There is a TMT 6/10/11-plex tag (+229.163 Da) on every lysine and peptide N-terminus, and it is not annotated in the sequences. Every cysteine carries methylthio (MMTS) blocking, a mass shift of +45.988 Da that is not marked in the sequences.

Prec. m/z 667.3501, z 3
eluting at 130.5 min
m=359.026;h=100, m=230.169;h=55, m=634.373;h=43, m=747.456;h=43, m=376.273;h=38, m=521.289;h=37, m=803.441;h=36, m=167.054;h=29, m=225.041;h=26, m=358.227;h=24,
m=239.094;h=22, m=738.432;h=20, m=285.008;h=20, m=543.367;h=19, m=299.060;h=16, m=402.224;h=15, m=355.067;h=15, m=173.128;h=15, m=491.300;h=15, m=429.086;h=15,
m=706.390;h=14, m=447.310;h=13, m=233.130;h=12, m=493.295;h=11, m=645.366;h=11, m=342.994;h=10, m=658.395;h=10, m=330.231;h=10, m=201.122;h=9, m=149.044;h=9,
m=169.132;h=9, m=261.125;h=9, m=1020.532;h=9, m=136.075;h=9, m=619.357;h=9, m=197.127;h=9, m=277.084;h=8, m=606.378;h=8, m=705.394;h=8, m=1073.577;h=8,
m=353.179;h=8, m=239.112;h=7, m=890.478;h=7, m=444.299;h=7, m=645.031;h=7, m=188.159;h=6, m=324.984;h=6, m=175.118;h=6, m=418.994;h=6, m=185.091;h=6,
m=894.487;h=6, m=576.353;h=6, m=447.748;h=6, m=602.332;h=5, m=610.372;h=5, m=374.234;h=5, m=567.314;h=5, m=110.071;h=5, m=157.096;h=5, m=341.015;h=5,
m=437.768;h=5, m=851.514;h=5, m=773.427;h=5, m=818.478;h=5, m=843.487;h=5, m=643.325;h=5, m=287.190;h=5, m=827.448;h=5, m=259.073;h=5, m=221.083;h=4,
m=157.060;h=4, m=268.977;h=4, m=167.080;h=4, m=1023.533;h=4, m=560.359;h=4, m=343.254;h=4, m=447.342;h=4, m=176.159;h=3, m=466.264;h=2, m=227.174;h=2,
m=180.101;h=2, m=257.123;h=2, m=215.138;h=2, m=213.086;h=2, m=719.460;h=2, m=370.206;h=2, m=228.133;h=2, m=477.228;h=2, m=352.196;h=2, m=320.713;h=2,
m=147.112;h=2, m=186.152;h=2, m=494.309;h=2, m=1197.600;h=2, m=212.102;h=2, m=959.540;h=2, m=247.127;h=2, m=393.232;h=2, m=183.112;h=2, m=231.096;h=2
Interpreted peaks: 376.273 [y1 +K], 491.300 [y2 +D], 619.357 [y3 +Q], 706.390 [y4 +S], 803.441 [y5 +P], 402.224 [y5 2+], 890.478 [y6 +S], 287.190 [b1 +G], 358.227 [b2 +A], 521.289 [b3 +Y], 634.373 [b4 +L], 747.456 [b5 +L], 894.487 [b6 +M[Oxidation]], 1023.533 [b7 +E], 1197.600 [b9 +SS], 602.332 [y3-NH3], 959.540 [b7-CH4SO], 330.231 [a2], 493.295 [a3], 606.378 [a4], 719.460 [a5], 136.075 [Imm-Y], 230.169 [whole tag]
Proposed peptides:
#1 GAYLLM[Oxidation]ESSPSQDK (99%)
Modifications: oxidation on M6; Calculated mass: 1999.0338 Da; Mass error: -2.7 ppm; Share of listed intensity explained: 38%; Protein: Monoglyceride lipase (Mgll, Q8R431); Protein's organism: Rattus norvegicus; Neutral mass: 1999.028 Da; Order taken from the database: none

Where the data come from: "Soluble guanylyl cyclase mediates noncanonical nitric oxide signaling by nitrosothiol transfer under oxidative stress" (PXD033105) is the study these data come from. Species in the dataset: Mus musculus and Rattus norvegicus. The enzyme used for digestion was trypsin. The mass spectrometer used for acquisition was Q Exactive HF.